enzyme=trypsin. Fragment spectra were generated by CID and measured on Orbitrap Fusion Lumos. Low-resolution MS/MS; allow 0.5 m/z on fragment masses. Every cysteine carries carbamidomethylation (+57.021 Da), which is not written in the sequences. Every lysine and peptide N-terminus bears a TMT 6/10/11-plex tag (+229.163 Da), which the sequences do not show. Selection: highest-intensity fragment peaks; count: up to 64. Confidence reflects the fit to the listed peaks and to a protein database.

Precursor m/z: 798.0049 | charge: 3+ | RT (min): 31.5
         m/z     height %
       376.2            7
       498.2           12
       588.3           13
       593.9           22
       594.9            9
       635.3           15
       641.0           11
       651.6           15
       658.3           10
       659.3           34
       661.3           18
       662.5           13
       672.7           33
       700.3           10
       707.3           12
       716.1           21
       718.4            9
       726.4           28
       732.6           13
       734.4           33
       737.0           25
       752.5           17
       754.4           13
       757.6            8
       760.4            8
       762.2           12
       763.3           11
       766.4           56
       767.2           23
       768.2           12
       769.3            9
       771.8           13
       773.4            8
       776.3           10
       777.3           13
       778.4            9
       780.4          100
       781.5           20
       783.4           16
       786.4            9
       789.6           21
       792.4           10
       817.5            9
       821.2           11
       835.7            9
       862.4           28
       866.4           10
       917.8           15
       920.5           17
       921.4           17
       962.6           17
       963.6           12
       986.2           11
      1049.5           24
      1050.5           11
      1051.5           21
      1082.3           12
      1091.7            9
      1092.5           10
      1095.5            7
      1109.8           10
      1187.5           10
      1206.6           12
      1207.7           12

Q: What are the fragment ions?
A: 498.2 (y3), 593.9 (y8^2+), 651.6 (y9^2+), 659.3 (b5-H2O), 661.3 (y4), 672.7 (b11^2+), 716.1 (y10^2+), 734.4 (b6), 737.0 (b12^2+), 760.4 (y5), 780.4 (y11^2+), 866.4 (b14^2+), 920.5 (y6), 962.6 (b8), 963.6 (b8 13C), 1049.5 (y7), 1050.5 (y7 13C), 1109.8 (b17^2+), 1206.6 (b10)

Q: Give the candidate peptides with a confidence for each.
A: ESSGSGVEEDHECVYCYR (very high)

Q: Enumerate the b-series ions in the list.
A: b6, b8, b10, b11, b12, b14 and b17.

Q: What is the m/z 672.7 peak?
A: mz=672.7; ion=b11^2+; description=the first 11 residues (ESSGSGVEEDH), charge 2+

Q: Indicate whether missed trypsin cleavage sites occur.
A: No, none.

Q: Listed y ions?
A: y3, y4, y5, y6, y7, y8, y9, y10 and y11.